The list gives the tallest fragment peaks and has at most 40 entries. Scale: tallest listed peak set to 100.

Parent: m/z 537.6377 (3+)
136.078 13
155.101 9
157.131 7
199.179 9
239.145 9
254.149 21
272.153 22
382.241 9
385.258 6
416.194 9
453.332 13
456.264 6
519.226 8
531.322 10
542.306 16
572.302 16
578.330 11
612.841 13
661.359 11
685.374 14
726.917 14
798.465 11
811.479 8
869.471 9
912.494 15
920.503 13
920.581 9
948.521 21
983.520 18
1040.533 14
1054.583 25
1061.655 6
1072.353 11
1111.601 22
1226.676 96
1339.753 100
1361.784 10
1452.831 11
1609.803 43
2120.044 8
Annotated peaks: 136.078 (imm. Y); 254.149 (b3-H2O); 272.153 (b3); 385.258 (b4); 416.194 (y3); 456.264 (b5); 572.302 (y4); 578.330 (y10²⁺); 661.359 (y12-H2O²⁺); 685.374 (y5); 726.917 (y13²⁺); 798.465 (y6); 912.494 (y7); 983.520 (y8); 1054.583 (y9); 1226.676 (y11); 1339.753 (y12); 1452.831 (y13)
Top candidate: ASILATAANLLRHYP (0.99)
Formula: C73H119N21O20
Precursor error: -1.7 ppm
Explained intensity: 60%
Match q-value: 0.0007
Protein match: Transmembrane protein 127 (TMEM127, O75204)
Measured neutral mass: 1609.891 Da
Order taken from the database: A1-S2, H13-P15

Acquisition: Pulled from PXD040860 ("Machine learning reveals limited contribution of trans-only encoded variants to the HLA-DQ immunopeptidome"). Organism of origin: Homo sapiens. Sample conditions: run type: fraction series; strain: IHW09013; material: HLA-homozygous B lymphoblastoid cells; medium: RPMI with 15% fetal bovine serum and sodium pyruvate; extract: HLA-DQ-bound peptides (SPVL3 antibody affinity eluate); fraction: RP-HPLC fraction 27. Take into account that no protease digestion was applied to these peptides. Tandem mass spectra were obtained on TripleTOF 5600.